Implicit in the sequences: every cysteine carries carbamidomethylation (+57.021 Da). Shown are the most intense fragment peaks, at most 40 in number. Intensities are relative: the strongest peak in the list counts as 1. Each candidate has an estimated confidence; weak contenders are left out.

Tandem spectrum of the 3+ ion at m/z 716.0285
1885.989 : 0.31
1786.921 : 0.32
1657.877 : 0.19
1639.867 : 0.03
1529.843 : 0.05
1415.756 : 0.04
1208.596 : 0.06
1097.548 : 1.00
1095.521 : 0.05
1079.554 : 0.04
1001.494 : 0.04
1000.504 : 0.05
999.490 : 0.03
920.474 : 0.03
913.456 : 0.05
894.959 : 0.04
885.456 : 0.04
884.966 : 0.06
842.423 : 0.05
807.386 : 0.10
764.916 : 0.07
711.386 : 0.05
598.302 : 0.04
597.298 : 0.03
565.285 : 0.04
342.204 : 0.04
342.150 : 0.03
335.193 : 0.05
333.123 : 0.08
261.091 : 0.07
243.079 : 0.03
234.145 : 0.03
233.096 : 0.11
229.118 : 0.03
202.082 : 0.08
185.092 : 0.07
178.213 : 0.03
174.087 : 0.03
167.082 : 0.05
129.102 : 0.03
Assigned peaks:
y2+: 234.145
y3+: 335.193
y5+: 565.285
y7+: 807.386
y8+: 920.474
y12+: 1415.756
y13++: 764.916
y14+: 1657.877
y15+: 1786.921
y16+: 1885.989
b2+: 261.091
y1-H2O+: 129.102
y14-H2O+: 1639.867
y15-H2O++: 884.966
y15-NH3++: 885.456
b2-H2O+: 243.079
b3-H2O+: 342.150
b9-H2O+: 1095.521
b10-H2O+: 1208.596
a2+: 233.096
VE internal: 229.118
Possible peptides: {"EMVEELRPEIINQTQ(deam)TSK": 0.60, "EMVEELRPEIIN(deam)QTQTSK": 0.30}
The site of the modification is ambiguous.
Protein's organism: Spodoptera frugiperda
Measured neutral mass: 2145.064 Da

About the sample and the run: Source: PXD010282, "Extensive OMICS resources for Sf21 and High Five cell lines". The study covers Spodoptera frugiperda and Trichoplusia ni. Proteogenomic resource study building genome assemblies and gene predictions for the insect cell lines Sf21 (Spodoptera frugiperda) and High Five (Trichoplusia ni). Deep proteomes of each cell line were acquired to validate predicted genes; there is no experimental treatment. Sample details: strain: High Five; material: cells; extract: tryptic peptides, high pH reversed-phase prefractionated; method: MaxQuant Andromeda peak list, HCD FTMS. Peptides were generated by digestion with trypsin. Peaks come from MaxQuant's processed lists, in which most multiply charged fragments are given as 1+.